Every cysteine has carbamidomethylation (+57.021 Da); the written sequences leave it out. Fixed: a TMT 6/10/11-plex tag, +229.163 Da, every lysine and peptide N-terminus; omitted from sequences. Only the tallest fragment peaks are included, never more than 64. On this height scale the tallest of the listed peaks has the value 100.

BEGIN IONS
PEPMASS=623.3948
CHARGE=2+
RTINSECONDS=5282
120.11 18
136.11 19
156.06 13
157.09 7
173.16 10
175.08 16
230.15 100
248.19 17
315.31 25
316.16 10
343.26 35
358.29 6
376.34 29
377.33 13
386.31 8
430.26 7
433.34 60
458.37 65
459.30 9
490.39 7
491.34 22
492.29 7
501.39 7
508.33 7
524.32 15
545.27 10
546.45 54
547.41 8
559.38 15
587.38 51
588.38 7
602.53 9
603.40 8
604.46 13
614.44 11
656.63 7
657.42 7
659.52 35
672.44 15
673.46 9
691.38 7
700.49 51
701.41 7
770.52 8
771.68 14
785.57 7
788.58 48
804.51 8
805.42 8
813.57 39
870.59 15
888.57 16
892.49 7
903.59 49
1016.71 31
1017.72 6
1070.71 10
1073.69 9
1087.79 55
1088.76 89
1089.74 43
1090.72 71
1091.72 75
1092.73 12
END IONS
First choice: IDELLGK 90%; LDELLGK 5%
These differ only by I and L, which have the same mass.
Modified residues: only the fixed ones; Calculated mass: 1244.7746 Da; Bond coverage: 6 of 6; Observed mass: 1244.775 Da; Order not shown by the fragments: none
What each peak is (top candidate): y1 (376.34) | y2 (433.34) | y3 (546.45) | y4 (659.52) | y5 (788.58) | y6 (903.59) | b1 (343.26) | b2 (458.37) | b3 (587.38) | b4 (700.49) | b5 (813.57) | b6 (870.59) | y1-H2O (358.29) | y5-H2O (770.52) | a1 (315.31) | a2 (430.26) | a3 (559.38) | a4 (672.44) | a5 (785.57) | precursor-H2O++ (614.44) | b2 iso1 (459.30) | y3 iso1 (547.41) | b3 iso1 (588.38) | b4 iso1 (701.41)

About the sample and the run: The material is from Homo sapiens. Proteolysis: trypsin. Run on Orbitrap Fusion, fragmented with HCD. Fragment masses are of low resolution, good to about 0.5 m/z.